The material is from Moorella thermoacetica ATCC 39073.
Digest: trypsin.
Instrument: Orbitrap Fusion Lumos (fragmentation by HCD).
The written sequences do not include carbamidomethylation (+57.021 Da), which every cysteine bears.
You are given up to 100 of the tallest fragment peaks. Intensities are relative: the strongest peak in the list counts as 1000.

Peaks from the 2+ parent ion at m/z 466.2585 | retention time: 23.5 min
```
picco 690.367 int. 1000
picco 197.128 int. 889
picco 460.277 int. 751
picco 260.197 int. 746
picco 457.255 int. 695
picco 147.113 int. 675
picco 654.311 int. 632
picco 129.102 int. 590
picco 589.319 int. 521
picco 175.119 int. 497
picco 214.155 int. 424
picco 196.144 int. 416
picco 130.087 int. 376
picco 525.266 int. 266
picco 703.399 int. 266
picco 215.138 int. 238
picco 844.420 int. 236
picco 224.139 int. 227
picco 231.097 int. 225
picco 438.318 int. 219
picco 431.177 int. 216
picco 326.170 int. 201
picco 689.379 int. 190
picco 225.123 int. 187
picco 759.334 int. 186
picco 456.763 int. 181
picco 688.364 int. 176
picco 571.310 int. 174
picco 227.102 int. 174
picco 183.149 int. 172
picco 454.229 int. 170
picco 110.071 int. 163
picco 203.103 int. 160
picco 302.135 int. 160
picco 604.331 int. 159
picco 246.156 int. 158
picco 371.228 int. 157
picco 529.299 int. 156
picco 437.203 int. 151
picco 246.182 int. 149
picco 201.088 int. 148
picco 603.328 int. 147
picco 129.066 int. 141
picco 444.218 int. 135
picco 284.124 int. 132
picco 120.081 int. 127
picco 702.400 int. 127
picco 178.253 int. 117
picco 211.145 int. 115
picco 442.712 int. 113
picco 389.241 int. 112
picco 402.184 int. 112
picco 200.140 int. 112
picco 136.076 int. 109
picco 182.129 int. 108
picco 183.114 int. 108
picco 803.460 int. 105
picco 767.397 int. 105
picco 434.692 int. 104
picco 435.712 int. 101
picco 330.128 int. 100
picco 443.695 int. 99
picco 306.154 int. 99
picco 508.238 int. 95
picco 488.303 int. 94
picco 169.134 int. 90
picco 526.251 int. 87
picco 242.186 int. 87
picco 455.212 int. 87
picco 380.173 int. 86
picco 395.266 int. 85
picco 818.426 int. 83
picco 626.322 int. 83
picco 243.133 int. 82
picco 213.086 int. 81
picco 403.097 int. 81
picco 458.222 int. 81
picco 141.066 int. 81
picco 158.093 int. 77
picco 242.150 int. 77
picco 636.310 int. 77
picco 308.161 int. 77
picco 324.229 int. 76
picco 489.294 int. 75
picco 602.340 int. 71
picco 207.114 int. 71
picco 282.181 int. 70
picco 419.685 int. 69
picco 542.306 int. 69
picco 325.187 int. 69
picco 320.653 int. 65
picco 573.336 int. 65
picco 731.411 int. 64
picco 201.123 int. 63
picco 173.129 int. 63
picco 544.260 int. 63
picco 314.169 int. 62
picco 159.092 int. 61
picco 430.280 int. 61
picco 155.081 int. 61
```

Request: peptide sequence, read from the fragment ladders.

From precursor m/z 466.2585 and charge 2+, the neutral mass comes to 930.502 Da.

The y-ion series, read from the C-terminus, with a start of 19.018 (water plus a proton):
y1 147.113: +128.095 = K
y2 260.197: +113.084 = L/I
y3 389.241: +129.044 = E
y4 460.277: +71.036 = A
y5 589.319: +129.042 = E
y6 690.367: +101.048 = T
Taking the last y ion from MH+ leaves 241.14 = a gap that could be L/I + Q

That gives [241.14]TEAELK; these steps do not settle the rest. Mass does not tell L from I, so L stands for either.

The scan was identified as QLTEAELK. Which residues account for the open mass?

QL accounts for the 241.14 gap (calc. 241.143).
The peptide's calculated mass is 930.502 Da.

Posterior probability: 99%
Annotated peaks: y1-H2O = 129.102 | y1-NH3 = 130.087 | y1 = 147.113 | internal LT-H2O = 197.128 | internal EA = 201.088 | internal TE-CO = 203.103 | internal TE-H2O = 213.086 | a2 = 214.155 | internal LT = 215.138 | b2-H2O = 224.139 | b2-NH3 = 225.123 | internal TE = 231.097 | b2 = 242.150 | y2-H2O = 242.186 | internal EL = 243.133 | y2 = 260.197 | internal TEA-H2O = 284.124 | internal TEA = 302.135 | internal AEL = 314.169 | b3-H2O = 325.187 | b3-NH3 = 326.170 | internal EAE = 330.128 | y3-H2O = 371.228 | y3 = 389.241 | internal TEAE = 431.177 | b4-H2O = 454.229 | b4-NH3 = 455.212 | prec-H2O 2+ = 457.255 | y4 = 460.277 | b5-H2O = 525.266 | b5-NH3 = 526.251 | y5-H2O = 571.310 | y5 = 589.319 | b6-H2O = 654.311 | y6 = 690.367 | b7-H2O = 767.397